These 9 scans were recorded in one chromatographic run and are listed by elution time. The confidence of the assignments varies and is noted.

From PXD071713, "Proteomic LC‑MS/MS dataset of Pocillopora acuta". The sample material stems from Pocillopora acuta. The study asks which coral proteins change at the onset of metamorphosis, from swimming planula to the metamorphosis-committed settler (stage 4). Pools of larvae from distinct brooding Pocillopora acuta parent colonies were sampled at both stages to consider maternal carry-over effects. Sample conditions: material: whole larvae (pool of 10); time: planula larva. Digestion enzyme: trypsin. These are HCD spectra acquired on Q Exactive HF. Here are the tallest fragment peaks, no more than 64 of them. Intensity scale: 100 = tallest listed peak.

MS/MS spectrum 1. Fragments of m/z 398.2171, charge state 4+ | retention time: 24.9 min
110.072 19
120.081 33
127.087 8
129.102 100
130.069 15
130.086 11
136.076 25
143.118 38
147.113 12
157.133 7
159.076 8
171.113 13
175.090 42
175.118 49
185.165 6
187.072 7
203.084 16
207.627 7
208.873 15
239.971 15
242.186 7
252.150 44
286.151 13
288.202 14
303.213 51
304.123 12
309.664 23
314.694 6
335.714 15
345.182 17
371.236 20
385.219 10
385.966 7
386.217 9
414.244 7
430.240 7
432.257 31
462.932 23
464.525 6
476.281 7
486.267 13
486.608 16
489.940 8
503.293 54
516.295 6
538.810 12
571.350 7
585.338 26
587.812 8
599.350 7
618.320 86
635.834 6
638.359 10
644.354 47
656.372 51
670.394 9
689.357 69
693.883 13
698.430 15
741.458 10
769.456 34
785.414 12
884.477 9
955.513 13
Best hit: MAVLRDTLADAEKR selected as M+1, probability 99%
From protein: Tropomyosin (pdam_00000811, A0A3M6TVE0)
Annotated peaks:
| m/z | ion |
|---|---|
| 143.118 | int(AV-CO) |
| 159.076 | int(AD-CO) |
| 171.113 | int(AV) |
| 175.090 | a2 |
| 175.118 | y1 |
| 187.072 | int(AD) |
| 203.084 | b2 |
| 207.627 | y3-H2O++ |
| 252.150 | y4++ |
| 303.213 | y2 |
| 309.664 | y5++ |
| 345.182 | y6++ |
| 385.219 | int(LRD) |
| 414.244 | y3-H2O |
| 432.257 | y3 |
| 462.932 | y12+++ |
| 486.267 | b9++ |
| 486.608 | y13+++ |
| 503.293 | y4 |
| 587.812 | y10++ |
| 618.320 | y5 |
| 635.834 | y11-NH3++ |
| 644.354 | y11++ |
| 689.357 | y6 |
| 693.883 | y12++ |
| 785.414 | y7-NH3 |

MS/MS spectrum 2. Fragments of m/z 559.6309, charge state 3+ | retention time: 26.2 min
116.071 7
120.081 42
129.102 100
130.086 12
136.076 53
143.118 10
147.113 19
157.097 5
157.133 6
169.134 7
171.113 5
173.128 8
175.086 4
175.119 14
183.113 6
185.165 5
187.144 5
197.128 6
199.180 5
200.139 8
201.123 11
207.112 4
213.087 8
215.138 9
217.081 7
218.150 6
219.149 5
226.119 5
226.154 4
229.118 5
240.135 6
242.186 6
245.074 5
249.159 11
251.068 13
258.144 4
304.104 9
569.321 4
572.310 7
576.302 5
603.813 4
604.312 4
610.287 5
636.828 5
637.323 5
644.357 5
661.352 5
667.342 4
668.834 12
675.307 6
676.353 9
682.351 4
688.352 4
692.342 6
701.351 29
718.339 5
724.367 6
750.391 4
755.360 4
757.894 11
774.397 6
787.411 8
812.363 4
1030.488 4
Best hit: KPSFLHTDFNKWR selected as M+1, probability 35%; else something unlisted, probability 65%
Annotated peaks:
| m/z | ion |
|---|---|
| 120.081 | Imm-F |
| 157.097 | b3++ |
| 175.119 | y1 |
| 226.154 | b2 |
| 682.351 | y10++ |
| 750.391 | y5 |
| 774.397 | y12++ |

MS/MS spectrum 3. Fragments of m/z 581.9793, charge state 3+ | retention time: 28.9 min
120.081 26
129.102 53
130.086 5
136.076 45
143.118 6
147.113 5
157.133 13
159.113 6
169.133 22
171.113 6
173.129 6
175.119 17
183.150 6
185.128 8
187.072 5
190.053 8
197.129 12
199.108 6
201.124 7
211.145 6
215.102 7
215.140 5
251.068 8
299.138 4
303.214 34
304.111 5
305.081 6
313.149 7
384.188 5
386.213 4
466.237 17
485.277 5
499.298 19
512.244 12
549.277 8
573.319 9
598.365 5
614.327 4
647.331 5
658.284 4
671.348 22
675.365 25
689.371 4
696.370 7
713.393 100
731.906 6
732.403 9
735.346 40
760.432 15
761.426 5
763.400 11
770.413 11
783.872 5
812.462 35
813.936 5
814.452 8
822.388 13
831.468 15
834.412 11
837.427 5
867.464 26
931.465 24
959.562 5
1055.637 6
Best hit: RTGAIVDVPVGEGM[Oxidation]LGR selected as M+1, probability 99%
From protein: ATP synthase subunit alpha (PMEA_00011103, A0AAU9VMV7)
Annotated peaks:
| m/z | ion |
|---|---|
| 175.119 | y1 |
| 386.213 | b4 |
| 466.237 | y9++ |
| 499.298 | b5 |
| 549.277 | y5 |
| 598.365 | b6 |
| 614.327 | y6-CH4SO |
| 671.348 | y7-CH4SO |
| 696.370 | b7-NH3 |
| 713.393 | b7 |
| 735.346 | y7 |
| 770.413 | y8-CH4SO |
| 812.462 | b8 |
| 834.412 | y8 |
| 867.464 | y9-CH4SO |
| 931.465 | y9 |

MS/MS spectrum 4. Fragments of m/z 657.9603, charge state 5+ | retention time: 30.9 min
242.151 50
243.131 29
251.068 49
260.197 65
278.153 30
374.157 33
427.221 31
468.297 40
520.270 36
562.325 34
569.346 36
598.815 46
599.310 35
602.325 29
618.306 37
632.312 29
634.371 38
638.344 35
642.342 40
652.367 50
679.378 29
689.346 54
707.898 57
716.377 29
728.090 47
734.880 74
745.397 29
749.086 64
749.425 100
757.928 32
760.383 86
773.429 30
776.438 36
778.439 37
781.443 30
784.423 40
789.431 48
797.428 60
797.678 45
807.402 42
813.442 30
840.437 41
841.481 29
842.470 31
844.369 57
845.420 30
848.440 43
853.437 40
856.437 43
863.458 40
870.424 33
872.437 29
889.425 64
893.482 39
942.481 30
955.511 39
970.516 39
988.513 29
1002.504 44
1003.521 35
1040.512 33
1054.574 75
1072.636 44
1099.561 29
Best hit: VPSLHYGTNAPLLHVRPHVPFVHM[Oxidation]TPPVR selected as M+1, probability 90%
Annotated peaks:
| m/z | ion |
|---|---|
| 427.221 | y7++ |
| 468.297 | y4 |
| 569.346 | y5 |
| 598.815 | y10++ |
| 716.377 | y6 |
| 749.086 | y19+++ |
| 749.425 | y19+++ isotope |
| 778.439 | b21+++ |
| 789.431 | y7-CH4SO |
| 853.437 | y7 |
| 863.458 | y23+++ |
| 1040.512 | b10 |
| 1099.561 | y9 |

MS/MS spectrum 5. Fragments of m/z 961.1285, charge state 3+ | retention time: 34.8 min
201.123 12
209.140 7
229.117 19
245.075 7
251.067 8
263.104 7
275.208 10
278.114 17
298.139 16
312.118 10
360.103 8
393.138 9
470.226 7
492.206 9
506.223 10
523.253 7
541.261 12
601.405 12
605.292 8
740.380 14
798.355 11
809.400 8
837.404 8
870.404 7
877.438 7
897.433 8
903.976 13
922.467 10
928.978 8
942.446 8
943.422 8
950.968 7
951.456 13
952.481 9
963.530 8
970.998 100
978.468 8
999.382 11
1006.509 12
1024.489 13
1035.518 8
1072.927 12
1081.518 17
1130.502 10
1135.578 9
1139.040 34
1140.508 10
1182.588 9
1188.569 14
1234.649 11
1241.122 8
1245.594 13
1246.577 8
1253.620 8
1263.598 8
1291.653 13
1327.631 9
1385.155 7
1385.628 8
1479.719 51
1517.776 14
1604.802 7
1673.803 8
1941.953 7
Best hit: IDYNVDNFNLGHPEAFCSEDGAVVKK, probability 90%
Annotated peaks:
| m/z | ion |
|---|---|
| 201.123 | a2 |
| 229.117 | b2 |
| 275.208 | y2 |
| 298.139 | int(PEA) |
| 506.223 | b4 |
| 601.405 | y6 |
| 605.292 | b5 |
| 837.404 | y16++ |
| 942.446 | y18-NH3++ |
| 950.968 | y18++ |
| 1024.489 | y19++ |
| 1035.518 | y10 |
| 1081.518 | y20++ |
| 1139.040 | y21++ |
| 1182.588 | y11 |
| 1188.569 | y22++ |
| 1245.594 | y23++ |
| 1253.620 | y12 |
| 1385.628 | b12-NH3 |
| 1479.719 | y14 |
| 1673.803 | y16 |

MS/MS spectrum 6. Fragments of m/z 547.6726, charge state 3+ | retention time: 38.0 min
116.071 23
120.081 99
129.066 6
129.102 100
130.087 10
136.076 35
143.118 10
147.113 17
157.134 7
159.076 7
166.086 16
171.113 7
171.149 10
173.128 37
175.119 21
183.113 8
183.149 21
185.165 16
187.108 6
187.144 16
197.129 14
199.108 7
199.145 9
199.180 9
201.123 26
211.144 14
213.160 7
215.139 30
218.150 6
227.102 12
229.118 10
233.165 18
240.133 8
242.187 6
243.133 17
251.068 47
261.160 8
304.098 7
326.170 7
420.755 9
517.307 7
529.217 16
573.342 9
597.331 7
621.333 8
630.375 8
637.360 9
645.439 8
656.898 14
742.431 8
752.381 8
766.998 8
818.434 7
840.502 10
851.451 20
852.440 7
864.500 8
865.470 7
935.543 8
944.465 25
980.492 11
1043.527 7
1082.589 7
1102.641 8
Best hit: LTLPLTDQISVIKAK selected as M+1, probability 99%
Annotated peaks:
| m/z | ion |
|---|---|
| 129.102 | y1-H2O |
| 130.087 | y1-NH3 |
| 147.113 | y1 |
| 187.144 | a2 |
| 197.129 | b2-H2O |
| 201.123 | y2-NH3 |
| 215.139 | b2 |
| 218.150 | y2 |
| 645.439 | y6 |
| 656.898 | y12++ |
| 865.470 | b8-NH3 |
| 1082.589 | b10 |
| 1102.641 | y10 |

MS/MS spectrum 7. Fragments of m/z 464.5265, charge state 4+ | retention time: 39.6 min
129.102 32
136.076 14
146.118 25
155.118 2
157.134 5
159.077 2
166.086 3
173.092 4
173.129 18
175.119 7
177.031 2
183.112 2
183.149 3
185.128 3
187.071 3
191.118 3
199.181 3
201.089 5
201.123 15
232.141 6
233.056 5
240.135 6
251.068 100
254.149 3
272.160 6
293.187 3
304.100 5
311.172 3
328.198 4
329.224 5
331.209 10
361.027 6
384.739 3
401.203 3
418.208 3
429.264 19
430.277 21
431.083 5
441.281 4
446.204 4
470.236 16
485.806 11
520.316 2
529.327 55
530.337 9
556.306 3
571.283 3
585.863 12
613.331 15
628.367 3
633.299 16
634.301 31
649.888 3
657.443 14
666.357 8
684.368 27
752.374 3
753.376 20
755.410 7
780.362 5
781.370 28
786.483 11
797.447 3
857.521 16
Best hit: KQALDGAISLAEKVVVGR selected as M+1, probability 99%
Annotated peaks:
| m/z | ion |
|---|---|
| 175.119 | y1 |
| 232.141 | y2 |
| 240.135 | b2-NH3 |
| 254.149 | int(AIS-H2O) |
| 272.160 | int(AIS) |
| 311.172 | b3-NH3 |
| 328.198 | b3 |
| 329.224 | y6++ |
| 331.209 | y3 |
| 384.739 | y7-H2O++ |
| 401.203 | int(SLAE) |
| 429.264 | y8++ |
| 430.277 | y4 |
| 441.281 | b4 |
| 485.806 | y9++ |
| 520.316 | y10-H2O++ |
| 529.327 | y10++ |
| 556.306 | b5 |
| 585.863 | y11++ |
| 613.331 | b6 |
| 649.888 | y13++ |
| 657.443 | y6 |
| 666.357 | b7-H2O |
| 684.368 | b7 |
| 786.483 | y7 |
| 797.447 | b8 |
| 857.521 | y8 |

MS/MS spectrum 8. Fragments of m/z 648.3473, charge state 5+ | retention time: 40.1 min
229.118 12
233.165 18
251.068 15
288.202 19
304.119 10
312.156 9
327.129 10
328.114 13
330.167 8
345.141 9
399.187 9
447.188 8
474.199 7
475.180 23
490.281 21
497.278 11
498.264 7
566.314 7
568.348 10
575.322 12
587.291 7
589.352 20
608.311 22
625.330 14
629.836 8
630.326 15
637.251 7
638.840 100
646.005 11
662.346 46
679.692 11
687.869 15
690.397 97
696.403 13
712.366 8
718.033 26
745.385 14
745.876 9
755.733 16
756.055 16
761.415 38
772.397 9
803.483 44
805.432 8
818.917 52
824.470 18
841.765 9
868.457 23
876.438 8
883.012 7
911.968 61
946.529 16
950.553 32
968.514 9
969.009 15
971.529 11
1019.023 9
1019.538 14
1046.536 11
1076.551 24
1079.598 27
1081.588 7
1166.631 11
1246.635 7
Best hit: AKPVTAQQFIDTLSVFDKDNAGKVSSAELR selected as M+2, probability 99%
From protein: EF-hand domain-containing protein (pdam_00015539, A0A3M6UFQ5)
Annotated peaks:
| m/z | ion |
|---|---|
| 229.118 | int(ID) |
| 288.202 | y2 |
| 312.156 | int(IDT-H2O) |
| 330.167 | int(IDT) |
| 566.314 | y11++ |
| 568.348 | b6 |
| 575.322 | y5 |
| 608.311 | y17+++ |
| 625.330 | int(PVTAQQ) |
| 646.005 | y18+++ |
| 662.346 | y6 |
| 679.692 | y19+++ |
| 687.869 | y13++ |
| 696.403 | b7 |
| 718.033 | y20+++ |
| 745.385 | y14++ |
| 755.733 | y21+++ |
| 761.415 | y7 |
| 818.917 | y15++ |
| 824.470 | b8 |
| 868.457 | y16++ |
| 911.968 | y17++ |
| 946.529 | y9 |
| 968.514 | y18++ |
| 969.009 | y18++ isotope |
| 971.529 | b9 |
| 1019.023 | y19++ |
| 1076.551 | y20++ |
| 1246.635 | y12 |

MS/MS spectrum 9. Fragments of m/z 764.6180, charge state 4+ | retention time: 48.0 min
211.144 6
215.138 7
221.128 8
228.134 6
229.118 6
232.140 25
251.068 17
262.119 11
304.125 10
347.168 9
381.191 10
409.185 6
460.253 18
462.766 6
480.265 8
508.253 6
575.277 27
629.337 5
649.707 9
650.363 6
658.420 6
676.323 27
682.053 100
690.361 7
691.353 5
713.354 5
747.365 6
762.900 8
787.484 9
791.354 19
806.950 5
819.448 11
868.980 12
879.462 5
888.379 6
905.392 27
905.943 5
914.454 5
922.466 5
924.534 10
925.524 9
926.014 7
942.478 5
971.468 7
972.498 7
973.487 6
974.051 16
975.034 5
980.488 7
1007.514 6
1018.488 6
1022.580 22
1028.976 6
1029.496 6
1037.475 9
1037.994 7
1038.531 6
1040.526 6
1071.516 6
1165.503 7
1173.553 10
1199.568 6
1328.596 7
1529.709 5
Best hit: GFGFVTVNSADDIQRAVEELNDTDLDGR selected as M+2, probability 98%
From protein: RRM domain-containing protein (PMEA_00007368, A0AAU9WMA7)
Annotated peaks:
| m/z | ion |
|---|---|
| 232.140 | y2 |
| 262.119 | b3 |
| 347.168 | y3 |
| 381.191 | a4 |
| 409.185 | b4 |
| 460.253 | y4 |
| 480.265 | a5 |
| 508.253 | b5 |
| 575.277 | y5 |
| 676.323 | y6 |
| 690.361 | b7-H2O |
| 791.354 | y7 |
| 888.379 | y8-NH3 |
| 905.392 | y8 |
| 922.466 | y16++ |
| 971.468 | y17-NH3++ |
| 980.488 | b10 |
| 1018.488 | y9 |
| 1028.976 | y18-NH3++ |
| 1037.475 | y18++ |
| 1173.553 | y21++ |